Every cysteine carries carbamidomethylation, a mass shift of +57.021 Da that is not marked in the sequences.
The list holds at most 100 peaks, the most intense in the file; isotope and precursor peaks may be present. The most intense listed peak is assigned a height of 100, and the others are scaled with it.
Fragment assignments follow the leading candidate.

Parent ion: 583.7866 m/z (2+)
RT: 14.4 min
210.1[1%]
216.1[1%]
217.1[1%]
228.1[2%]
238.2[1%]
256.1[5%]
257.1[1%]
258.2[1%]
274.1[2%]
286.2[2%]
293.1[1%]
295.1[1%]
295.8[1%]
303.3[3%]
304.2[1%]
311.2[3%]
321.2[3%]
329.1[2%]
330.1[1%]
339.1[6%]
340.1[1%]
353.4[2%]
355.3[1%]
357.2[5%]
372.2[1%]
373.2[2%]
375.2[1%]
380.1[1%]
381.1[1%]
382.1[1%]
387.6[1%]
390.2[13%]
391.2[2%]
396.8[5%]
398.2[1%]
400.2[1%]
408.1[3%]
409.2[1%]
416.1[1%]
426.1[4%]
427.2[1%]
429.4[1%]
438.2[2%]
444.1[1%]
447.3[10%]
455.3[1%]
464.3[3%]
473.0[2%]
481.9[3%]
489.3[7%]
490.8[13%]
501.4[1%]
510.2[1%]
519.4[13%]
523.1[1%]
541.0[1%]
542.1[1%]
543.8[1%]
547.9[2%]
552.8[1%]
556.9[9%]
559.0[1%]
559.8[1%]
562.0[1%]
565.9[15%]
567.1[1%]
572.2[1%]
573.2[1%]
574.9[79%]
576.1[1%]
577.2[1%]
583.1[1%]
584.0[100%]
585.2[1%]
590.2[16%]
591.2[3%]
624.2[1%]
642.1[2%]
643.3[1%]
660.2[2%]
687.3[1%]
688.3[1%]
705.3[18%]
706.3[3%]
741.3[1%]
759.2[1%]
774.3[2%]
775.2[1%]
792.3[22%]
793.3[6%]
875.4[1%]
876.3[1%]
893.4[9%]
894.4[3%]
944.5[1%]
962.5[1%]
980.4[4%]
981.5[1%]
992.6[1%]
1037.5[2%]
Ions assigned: 256.1 b3-H2O+ | 274.1 b3+ | 286.2 y2-NH3+ | 303.3 y2+ | 357.2 b4-H2O+ | 373.2 y3-NH3+ | 390.2 y3+ | 391.2 y3+ isotope | 396.8 y7++ | 447.3 y8++ | 489.3 y4+ | 490.8 y9++ | 519.4 y10++ | 574.9 parent-H2O++ | 590.2 y5+ | 591.2 y5+ isotope | 660.2 b7-H2O+ | 705.3 y6+ | 706.3 y6+ isotope | 774.3 y7-H2O+ | 775.2 y7-H2O+ isotope | 792.3 y7+ | 793.3 y7+ isotope | 893.4 y8+ | 894.4 y8+ isotope | 980.4 y9+ | 981.5 y9+ isotope
Match: EGSTSDTVSKR [near certain]
Modifications: none; Formula: C45H79N15O21; Monoisotopic mass: 1165.5575 Da; Backbone bonds with an ion: 9 of 10; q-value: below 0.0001; Residues whose order the peaks leave open: K10-R11

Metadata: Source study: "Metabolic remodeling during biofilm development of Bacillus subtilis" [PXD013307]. Derived from Bacillus subtilis subsp. subtilis NCIB 3610 = ATCC 6051 = DSM 10. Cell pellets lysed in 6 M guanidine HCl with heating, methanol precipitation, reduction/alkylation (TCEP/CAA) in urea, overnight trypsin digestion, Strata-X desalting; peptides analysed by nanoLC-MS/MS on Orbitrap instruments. Digestion of the proteins employed trypsin. For these spectra the fragmentation method was HCD. Fragment tolerance: 0.5 m/z.